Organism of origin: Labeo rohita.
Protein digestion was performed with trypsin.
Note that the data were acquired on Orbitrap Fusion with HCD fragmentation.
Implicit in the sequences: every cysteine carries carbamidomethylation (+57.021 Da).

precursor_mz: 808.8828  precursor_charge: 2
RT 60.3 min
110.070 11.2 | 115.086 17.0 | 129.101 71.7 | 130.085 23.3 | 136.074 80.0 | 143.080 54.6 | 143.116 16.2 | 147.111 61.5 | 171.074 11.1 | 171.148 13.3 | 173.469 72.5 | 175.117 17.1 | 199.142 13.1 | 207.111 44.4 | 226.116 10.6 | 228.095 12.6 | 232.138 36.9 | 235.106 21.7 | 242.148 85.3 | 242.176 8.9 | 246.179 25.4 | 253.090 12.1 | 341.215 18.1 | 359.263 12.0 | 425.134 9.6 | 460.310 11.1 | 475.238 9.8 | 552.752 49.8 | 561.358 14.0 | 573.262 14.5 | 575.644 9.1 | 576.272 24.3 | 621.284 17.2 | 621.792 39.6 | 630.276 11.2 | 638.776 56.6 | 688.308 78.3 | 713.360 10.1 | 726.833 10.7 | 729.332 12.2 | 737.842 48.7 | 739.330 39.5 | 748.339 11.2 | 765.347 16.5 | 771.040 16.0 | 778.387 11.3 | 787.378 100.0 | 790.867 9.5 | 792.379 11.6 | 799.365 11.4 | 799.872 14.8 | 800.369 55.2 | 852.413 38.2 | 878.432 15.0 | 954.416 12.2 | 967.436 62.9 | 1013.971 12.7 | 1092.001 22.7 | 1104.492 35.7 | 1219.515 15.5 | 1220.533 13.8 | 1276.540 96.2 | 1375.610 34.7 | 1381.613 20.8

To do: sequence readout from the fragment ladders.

At charge 2+, a precursor m/z of 808.8828 gives a neutral mass of 1615.751 Da.

Start at 19.018 (water plus a proton) and follow the y series from the C-terminus:
y1 175.117: +156.099 = R
y2 232.138: +57.021 = G
y 576.272: +344.134 = a gap, left open
y 739.330: +163.058 = Y
y 852.413: +113.083 = L/I
y 967.436: +115.023 = D
y 1104.492: +137.056 = H
y 1219.515: +115.023 = D
y 1276.540: +57.025 = G
y 1375.610: +99.070 = V
Remainder from the last y ion to MH+: 241.15 = possibly L/I + Q (order not shown)

b series, N-terminal residue first, counted from a proton (1.007):
b 143.080: +142.073 = a mass that would fit A + A
b 242.148: +99.068 = V
b 341.215: +99.067 = V
b 765.347: +424.132 = a gap, left open
b 878.432: +113.085 = L/I

Together the steps give [gap 142.073]VVGDHDLY[gap 344.134]GR, with each open stretch written as its mass. Any L could be I.

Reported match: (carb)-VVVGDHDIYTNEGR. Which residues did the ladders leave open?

Gap 142.073 -> (carb)-V (142.074)
Gap 344.134 -> TNE (344.133)
Peptide mass: 1615.759 Da (calculated).

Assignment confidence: good
Annotation:
* 175.117 = y1
* 232.138 = y2
* 576.272 = y5
* 739.330 = y6
* 852.413 = y7
* 967.436 = y8
* 1104.492 = y9
* 552.752 = y9++
* 1219.515 = y10
* 1276.540 = y11
* 638.776 = y11++
* 1375.610 = y12
* 688.308 = y12++
* 737.842 = y13++
* 143.080 = b1
* 242.148 = b2
* 341.215 = b3
* 765.347 = b7
* 878.432 = b8
* 729.332 = y13-NH3++
* 115.086 = a1
* 799.872 = prec-H2O++
* 800.369 = prec-NH3++
* 171.148 = int VV-CO
* 199.142 = int VV
* 253.090 = int DH
* 110.070 = imm H
* 136.074 = imm Y